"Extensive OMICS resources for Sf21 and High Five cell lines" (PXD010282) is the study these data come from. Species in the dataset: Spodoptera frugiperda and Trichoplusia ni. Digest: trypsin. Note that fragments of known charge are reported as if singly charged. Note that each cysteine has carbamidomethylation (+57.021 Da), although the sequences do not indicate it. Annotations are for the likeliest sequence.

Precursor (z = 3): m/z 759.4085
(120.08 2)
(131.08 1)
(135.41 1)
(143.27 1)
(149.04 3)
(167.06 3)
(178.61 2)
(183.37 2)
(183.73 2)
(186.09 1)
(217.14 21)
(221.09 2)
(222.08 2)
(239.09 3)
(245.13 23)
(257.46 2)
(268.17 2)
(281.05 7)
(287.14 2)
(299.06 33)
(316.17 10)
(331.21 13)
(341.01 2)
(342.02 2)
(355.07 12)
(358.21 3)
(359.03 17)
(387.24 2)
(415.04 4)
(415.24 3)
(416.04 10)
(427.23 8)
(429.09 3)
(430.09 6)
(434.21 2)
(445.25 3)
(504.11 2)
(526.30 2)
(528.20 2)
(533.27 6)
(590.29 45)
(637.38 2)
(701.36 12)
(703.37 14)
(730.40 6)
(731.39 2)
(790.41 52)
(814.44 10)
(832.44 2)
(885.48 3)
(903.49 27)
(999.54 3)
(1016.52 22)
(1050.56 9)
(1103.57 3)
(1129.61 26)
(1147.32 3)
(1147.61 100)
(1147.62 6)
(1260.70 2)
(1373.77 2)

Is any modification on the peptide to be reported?
Negative.

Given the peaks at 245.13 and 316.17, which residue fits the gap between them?
The interval measures 71.04 and matches alanine (A), residue mass 71.04.

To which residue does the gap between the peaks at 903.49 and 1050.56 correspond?
They sit 147.07 apart, and that matches phenylalanine (F) (residue mass 147.07).

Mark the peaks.
y3 +VGR at 331.21, y5 +SD at 533.27, y6 +G at 590.29, y7 +L at 703.37, y8 +S at 790.41, y9 +L at 903.49, y10 +F at 1050.56, y11 +P at 1147.61, y12 +I at 1260.70, b2 +ML at 245.13, b3 +A at 316.17, b7 at 730.40, b10 +TGQ at 1016.52, b11 +I at 1129.61, y6-NH3++ at 287.14, y9-H2O at 885.48, a2 at 217.14, internal GQ at 186.09, internal PLG at 268.17, internal IPF at 358.21, internal PLGF at 415.24, immonium F at 120.08

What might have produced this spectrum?
MLAPLGFTGQIPFLSLGSDVGR
Reliability: 99%